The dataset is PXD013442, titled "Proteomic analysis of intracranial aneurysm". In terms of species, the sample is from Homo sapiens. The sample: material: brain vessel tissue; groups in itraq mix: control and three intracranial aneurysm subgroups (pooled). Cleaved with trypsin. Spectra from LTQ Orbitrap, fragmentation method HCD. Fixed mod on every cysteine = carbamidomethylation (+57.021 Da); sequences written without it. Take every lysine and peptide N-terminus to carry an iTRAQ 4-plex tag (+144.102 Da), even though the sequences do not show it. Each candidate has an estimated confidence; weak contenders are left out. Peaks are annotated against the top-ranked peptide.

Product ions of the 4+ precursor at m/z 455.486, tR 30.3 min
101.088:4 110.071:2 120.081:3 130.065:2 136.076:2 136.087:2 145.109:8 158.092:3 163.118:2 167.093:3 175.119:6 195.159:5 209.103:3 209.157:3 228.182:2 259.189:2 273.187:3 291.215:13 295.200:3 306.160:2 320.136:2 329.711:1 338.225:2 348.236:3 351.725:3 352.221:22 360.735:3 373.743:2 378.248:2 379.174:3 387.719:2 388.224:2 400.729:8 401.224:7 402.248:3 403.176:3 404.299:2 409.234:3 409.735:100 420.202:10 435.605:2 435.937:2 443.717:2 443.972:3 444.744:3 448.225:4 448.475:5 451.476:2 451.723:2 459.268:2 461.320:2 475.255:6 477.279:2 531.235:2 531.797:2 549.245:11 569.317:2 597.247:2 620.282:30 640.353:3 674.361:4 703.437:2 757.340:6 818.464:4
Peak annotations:
* 110.071 = imm H
* 145.109 = cleaved tag
* 158.092 = y1-17
* 175.119 = y1
* 209.103 = internal HA
* 209.157 = b1(2+)
* 295.200 = b3(2+)
* 306.160 = y2
* 352.221 = b4(2+)
* 379.174 = y6(2+)
* 400.729 = b5-18(2+)
* 401.224 = b5-17(2+)
* 403.176 = y3-17
* 409.735 = b5(2+)
* 420.202 = y3
* 475.255 = b6(2+)
* 531.235 = y4-18
* 531.797 = b7(2+)
* 549.245 = y4
* 620.282 = y5
* 703.437 = b4
* 757.340 = y6
* 818.464 = b5
Rank 1: KTANDMIHAENMR (confident, 99%)
Mods: only the fixed ones
Formula: C69[13C]6H127N23[15N]2O23S2
Calculated monoisotopic mass: 1817.9120 Da
Cleavages seen: 11 of 12
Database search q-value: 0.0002
Taxon: Homo sapiens
Measured neutral mass: 1817.915 Da